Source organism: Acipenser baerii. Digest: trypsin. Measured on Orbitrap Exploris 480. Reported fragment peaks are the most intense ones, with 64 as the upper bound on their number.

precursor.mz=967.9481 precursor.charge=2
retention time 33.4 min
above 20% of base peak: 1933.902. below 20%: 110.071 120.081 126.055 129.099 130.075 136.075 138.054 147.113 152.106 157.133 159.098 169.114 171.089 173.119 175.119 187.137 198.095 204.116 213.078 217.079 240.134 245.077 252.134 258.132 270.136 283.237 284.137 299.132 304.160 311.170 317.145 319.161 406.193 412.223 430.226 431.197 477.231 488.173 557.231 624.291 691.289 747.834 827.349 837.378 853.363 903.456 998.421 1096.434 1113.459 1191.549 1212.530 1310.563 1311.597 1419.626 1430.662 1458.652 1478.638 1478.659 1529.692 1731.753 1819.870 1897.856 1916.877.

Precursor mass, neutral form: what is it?
1933.882 Da, i.e. (m/z − 1.00728) × 2.

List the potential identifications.
DGRYQYNTDVVFASDGK
Estimated probability: 99%

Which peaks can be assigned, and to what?
120.081  Imm-F
136.075  Imm-Y
147.113  y1
319.161  y3
406.193  y4
477.231  y5
557.231  b9++
624.291  y6
998.421  b8
1096.434  b9-NH3
1113.459  b9
1212.530  b10
1311.597  b11
1430.662  a12
1458.652  b12
1529.692  b13
1731.753  b15
1819.870  y16

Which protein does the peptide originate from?
Pantetheinase (EOD39_10749, A0A662YUQ4, Acipenser ruthenus), residues 757 to 773; it is shared, with other genes numbering 1.